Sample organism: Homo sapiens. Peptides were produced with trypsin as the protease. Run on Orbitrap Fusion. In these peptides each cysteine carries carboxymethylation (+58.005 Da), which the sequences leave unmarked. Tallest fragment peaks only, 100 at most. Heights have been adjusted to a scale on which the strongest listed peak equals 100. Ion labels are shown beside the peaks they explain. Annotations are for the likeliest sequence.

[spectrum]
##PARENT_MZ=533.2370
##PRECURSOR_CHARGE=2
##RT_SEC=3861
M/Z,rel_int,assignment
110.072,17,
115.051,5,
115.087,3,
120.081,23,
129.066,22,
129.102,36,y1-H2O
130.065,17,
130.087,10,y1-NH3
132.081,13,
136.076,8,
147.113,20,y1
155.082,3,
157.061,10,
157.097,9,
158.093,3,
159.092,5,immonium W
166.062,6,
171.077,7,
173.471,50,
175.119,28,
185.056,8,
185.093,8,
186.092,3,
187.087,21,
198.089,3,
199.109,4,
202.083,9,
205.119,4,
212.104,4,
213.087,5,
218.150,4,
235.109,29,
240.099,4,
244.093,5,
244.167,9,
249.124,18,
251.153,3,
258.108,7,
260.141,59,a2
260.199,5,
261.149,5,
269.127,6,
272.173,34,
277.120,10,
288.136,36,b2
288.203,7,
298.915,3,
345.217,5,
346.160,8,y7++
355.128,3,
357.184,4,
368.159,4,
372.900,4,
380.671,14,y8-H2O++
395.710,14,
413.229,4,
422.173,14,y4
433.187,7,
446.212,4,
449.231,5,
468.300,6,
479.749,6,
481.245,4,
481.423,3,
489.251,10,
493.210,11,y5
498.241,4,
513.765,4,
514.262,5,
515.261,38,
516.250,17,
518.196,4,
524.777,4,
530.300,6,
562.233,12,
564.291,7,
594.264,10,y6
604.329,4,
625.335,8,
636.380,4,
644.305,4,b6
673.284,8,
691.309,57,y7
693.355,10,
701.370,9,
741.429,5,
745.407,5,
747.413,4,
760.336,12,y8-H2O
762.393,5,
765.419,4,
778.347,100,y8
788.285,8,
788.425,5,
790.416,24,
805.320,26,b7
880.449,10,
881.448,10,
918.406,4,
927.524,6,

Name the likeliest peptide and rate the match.
TWSPTACGGK, 99%

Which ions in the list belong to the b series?
b2, b6 and b7.

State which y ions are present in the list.
y1, y4, y5, y6, y7 and y8.

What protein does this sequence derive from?
SH2 domain-containing adapter protein B (SHB, Q15464), residues 209 to 218.